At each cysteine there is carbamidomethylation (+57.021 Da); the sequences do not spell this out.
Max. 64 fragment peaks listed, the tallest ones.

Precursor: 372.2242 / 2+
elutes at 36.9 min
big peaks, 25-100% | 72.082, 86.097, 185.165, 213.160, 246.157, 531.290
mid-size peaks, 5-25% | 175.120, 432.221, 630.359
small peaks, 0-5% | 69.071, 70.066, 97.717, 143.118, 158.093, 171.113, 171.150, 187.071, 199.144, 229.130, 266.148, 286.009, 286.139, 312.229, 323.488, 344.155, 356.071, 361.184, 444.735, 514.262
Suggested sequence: IVVADAR [0.99]
Chemical formula: C32H58N10O10 | Theoretical neutral mass: 742.4337 Da | Error: +0.1 ppm | Backbone bonds with an ion: 6 of 6 | Source protein: Small ribosomal subunit protein bS16 (rpsP, P66439) | Location: 20-26 | Species: Staphylococcus aureus | Stretches of unproven order: none
Peak annotations: 86.097: immonium L/I, 185.165: a2, 246.157: y2, 531.290: y5, 213.160: b2, 72.082: immonium V, 432.221: y4, 630.359: y6, 175.120: y1, 361.184: y3, 171.150: VV-CO internal, 229.130: y2-NH3, 344.155: y3-NH3, 158.093: y1-NH3, 266.148: y5++, 286.139: VAD internal, 143.118: VA-CO internal, 199.144: VV internal, 171.113: VA internal, 514.262: y5-NH3, 312.229: b3, 187.071: AD internal

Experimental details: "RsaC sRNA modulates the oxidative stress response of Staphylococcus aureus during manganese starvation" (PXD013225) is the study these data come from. Organism: Staphylococcus aureus. Proteins were cut into peptides with trypsin.